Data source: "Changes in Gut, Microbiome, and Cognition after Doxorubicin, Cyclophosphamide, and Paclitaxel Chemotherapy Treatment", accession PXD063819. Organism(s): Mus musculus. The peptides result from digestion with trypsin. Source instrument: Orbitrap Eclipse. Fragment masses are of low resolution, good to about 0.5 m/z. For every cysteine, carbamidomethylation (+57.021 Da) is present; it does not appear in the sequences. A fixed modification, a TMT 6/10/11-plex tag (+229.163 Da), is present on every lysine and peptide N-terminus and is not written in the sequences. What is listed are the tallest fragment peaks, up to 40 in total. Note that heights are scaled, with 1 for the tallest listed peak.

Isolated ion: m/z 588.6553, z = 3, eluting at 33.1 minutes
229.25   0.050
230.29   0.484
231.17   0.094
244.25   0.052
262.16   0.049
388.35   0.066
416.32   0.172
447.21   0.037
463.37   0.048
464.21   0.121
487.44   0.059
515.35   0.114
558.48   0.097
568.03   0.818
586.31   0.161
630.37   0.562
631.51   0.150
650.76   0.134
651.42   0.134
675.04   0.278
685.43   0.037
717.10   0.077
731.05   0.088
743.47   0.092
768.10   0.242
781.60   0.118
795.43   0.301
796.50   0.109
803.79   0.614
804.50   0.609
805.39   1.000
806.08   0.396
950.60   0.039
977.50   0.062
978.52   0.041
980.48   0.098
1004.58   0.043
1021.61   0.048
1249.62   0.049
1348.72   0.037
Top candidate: WVDIAKECER
Estimated probability: 99%
Modifications: only the fixed ones | Error: -0.1 ppm | Share of listed intensity explained: 43% | Backbone bonds with an ion: 9 of 9 | Precursor neutral mass: 1762.944 Da | Stretches of unproven order: none
Ion assignments:
y7++ 568.03
b3+ 630.37
b9++ 795.43
y9++ 675.04
b1+ 416.32
b6++ 586.31
b3+ iso1 631.51
b7++ 650.76
y3+ 464.21
b2+ 515.35
b4+ 743.47
b8++ 731.05
a1+ 388.35
a2+ 487.44
y8+ 1249.62
y6+ 1021.61
y6-NH3+ 1004.58
y5+ 950.60
y3-NH3+ 447.21
y9+ 1348.72